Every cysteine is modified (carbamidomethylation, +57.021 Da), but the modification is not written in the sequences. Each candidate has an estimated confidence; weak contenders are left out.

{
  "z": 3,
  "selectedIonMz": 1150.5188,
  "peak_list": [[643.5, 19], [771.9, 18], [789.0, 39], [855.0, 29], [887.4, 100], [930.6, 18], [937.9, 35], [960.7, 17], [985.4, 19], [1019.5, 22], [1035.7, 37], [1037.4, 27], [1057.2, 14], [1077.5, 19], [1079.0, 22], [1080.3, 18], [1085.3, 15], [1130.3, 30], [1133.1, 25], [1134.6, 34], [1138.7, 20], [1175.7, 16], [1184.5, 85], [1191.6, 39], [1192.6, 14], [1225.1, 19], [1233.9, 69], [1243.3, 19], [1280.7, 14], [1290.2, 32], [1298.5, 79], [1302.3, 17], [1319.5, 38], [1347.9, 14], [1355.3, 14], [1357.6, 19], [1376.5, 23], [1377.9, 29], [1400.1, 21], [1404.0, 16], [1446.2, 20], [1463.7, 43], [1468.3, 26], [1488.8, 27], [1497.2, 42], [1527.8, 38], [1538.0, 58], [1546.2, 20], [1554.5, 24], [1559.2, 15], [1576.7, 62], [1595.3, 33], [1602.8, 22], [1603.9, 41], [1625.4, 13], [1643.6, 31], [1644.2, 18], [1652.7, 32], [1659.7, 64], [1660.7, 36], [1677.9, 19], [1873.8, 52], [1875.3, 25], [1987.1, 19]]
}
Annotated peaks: y6+ at 643.5; y9+ +TGE at 930.6; y10+ +M[Oxidation] at 1077.5; y11+ +N at 1191.6; y14+ +GGA at 1376.5; y15+ +S at 1463.7; y18++ +PVL at 887.4; y22++ at 1134.6; y23++ +V at 1184.5; y24++ +V at 1233.9; y25++ +E at 1298.5; y26++ +V at 1347.9; b7+ at 855.0; b18++ at 1037.4; b21++ +GGA at 1130.3; b27++ at 1468.3; b29++ +GV at 1546.2; b30++ +L at 1602.8; b31++ +V at 1652.7; b26-H3PO4++ at 1355.3; y16++ or b13++ at 789.0; b19-H2O++ or y21-H2O++ at 1057.2; b24-H2O++ or b11-NH3+ at 1302.3; b11+ or y13+ at 1319.5; b26++ or y27-NH3++ at 1404.0; y16+ or b13+ at 1576.7; b16+ or y19+ at 1873.8; y11+ isotope at 1192.6
Top hit: DNS[Phospho]DDEVEVVHEQTPVLSGGANM[Oxidation]TGEQGVLVK
Assignment confidence: secure, 99%
Alternative assignments: none found
Modifications: phosphorylation on S3 and oxidation on M23; Calculated monoisotopic mass: 3448.5341 Da; Precursor error: +0.1 ppm; Share of listed intensity explained: 51%; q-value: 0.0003; Neutral mass: 3448.535 Da; Stretches of unproven order: D1-E6, H11-T14, P15-L17, G19-A21, T24-E26, G28-V29

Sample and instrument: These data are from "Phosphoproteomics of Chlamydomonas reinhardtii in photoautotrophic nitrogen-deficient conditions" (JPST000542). Phosphopeptide-enriched digests of Chlamydomonas cells analysed by LC-MS/MS on an LTQ Orbitrap. Sample details: organism: Chlamydomonas reinhardtii; material: cells; genotype: tar1-1 mutant; medium: photoautotrophic, nitrogen-deficient, air with 5% CO2. Peptides were generated by digestion with trypsin. Data acquired on LTQ Orbitrap. The fragment scans are low resolution (about ±0.5 m/z).